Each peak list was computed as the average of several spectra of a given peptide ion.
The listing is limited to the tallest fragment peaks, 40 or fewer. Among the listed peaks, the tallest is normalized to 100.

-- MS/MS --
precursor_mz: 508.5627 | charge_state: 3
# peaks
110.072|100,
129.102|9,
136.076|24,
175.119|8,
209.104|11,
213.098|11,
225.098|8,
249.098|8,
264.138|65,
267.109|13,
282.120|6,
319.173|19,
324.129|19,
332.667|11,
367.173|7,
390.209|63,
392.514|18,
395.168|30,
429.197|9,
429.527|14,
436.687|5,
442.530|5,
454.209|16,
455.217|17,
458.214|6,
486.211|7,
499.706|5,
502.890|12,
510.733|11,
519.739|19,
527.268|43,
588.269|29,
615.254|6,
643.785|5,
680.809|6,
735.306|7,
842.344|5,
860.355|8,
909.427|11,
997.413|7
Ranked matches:
1. YGQHESASHHASGR (prob. 99%)
Mods: none
Calculated mass: 1522.6662 Da
Share of listed intensity explained: 86%
Backbone bonds with an ion: 9 of 13
Protein match: Hornerin (HRNR, Q86YZ3)
Residues: 867-880
Peaks accounted for:
* 175.119 = y1
* 319.173 = y3
* 390.209 = y4
* 527.268 = y5
* 264.138 = y5 2+
* 332.667 = y6 2+
* 909.427 = y9
* 455.217 = y9 2+
* 519.739 = y10 2+
* 588.269 = y11 2+
* 392.514 = y11 3+
* 680.809 = y13 2+
* 454.209 = y13 3+
* 486.211 = b4
* 615.254 = b5
* 860.355 = b8
* 997.413 = b9
* 510.733 = y10-H2O 2+
* 643.785 = y12-NH3 2+
* 842.344 = b8-H2O
* 458.214 = a4
* 502.890 = parent-NH3 3+
* 209.104 = internal-HA
* 225.098 = internal-SH
* 249.098 = internal-HE-H2O
* 267.109 = internal-HE
* 395.168 = internal-QHE
* 110.072 = imm. H
* 136.076 = imm. Y

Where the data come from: Species sampled: Homo sapiens. The method of fragmentation was HCD.